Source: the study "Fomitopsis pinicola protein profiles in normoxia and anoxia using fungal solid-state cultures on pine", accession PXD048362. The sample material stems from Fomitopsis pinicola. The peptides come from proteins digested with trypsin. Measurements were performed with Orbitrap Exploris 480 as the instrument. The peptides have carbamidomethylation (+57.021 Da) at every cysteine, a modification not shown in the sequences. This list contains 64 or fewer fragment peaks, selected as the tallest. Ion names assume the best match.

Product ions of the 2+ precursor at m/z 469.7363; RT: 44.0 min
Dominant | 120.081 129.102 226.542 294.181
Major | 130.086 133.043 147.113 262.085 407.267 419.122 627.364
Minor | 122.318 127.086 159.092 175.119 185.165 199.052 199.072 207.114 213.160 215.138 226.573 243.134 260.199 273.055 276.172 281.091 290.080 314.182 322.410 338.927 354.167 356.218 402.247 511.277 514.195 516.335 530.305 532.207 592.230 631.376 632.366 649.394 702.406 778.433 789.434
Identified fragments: y1 +K (147.113); y2 +F (294.181); y3 +L (407.267); y5 +EI (649.394); y6 +E (778.433); b2 +CE (290.080); b3 +E (419.122); b4 +I (532.207); y1-H2O (129.102); y1-NH3 (130.086); y2-H2O (276.172); y5-H2O (631.376); y5-NH3 (632.366); b4-H2O (514.195); a1 (133.043); a2 (262.085); EI-CO internal (215.138); EI internal (243.134); EIL internal (356.218); immonium F (120.081)
Match: CEEILFK
P(correct): 0.99
Mods: only the fixed ones
Calculated mass: 937.4579 Da
Error: +0.2 ppm
Intensity explained: 62%
Measured neutral mass: 937.458 Da